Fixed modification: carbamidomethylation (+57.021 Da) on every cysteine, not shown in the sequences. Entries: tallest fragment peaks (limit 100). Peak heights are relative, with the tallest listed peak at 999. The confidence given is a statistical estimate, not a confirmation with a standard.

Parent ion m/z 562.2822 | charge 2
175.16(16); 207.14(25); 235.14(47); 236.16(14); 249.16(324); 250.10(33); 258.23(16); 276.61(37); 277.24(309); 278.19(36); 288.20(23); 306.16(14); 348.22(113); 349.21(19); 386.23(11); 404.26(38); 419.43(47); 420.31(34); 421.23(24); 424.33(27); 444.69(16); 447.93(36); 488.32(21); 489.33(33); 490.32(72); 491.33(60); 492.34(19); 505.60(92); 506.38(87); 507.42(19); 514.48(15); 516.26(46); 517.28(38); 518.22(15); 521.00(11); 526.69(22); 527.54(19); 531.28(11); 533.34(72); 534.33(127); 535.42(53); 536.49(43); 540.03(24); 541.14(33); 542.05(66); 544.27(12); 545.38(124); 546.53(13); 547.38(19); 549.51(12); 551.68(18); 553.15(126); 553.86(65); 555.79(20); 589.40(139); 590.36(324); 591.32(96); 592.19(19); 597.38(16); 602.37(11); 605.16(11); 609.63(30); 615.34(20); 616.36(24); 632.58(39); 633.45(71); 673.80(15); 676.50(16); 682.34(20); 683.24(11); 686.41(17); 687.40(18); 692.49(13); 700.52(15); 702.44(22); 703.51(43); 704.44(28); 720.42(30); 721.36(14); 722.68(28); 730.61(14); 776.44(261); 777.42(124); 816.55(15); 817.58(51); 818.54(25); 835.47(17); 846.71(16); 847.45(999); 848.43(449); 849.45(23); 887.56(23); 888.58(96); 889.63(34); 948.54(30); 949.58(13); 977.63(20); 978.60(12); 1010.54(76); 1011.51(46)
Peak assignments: 404.26 [y(3) +QEK], 590.36 [y(4) +W], 776.44 [y(5) +W], 847.45 [y(6) +A], 424.33 [y(6)(2+)], 1010.54 [y(7) +Y], 505.60 [y(7)(2+)], 277.24 [b(2) +IY], 348.22 [b(3) +A], 534.33 [b(4) +W], 720.42 [b(5) +W], 977.63 [b(7) +QE], 516.26 [b(4)-H2O], 702.44 [b(5)-H2O], 249.16 [a(2)], 553.15 [prec-H2O(2+)], 535.42 [b(4) isotope], 591.32 [y(4) isotope], 721.36 [b(5) isotope], 777.42 [y(5) isotope], 978.60 [b(7) isotope], 1011.51 [y(7) isotope]
Suggested sequence: IYAWWQEK, probability 0.99
PTMs: none | Chemical formula: C56H74N12O13 | Theoretical neutral mass: 1122.5498 Da | Precursor mass error: +0.0 ppm | Intensity explained: 54% | Bonds covered: 6 of 7 | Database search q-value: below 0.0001

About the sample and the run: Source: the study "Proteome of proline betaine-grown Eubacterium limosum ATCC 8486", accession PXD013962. Material from Eubacterium limosum was analysed. Sample conditions: strain: ATCC 8486; material: cells; medium: defined medium with 50 mM proline betaine; treatment: growth substrate proline betaine. The digestion used trypsin. What were the spectra measured on? Orbitrap Fusion. Fragments were measured at unit resolution, so match them within 0.5 m/z.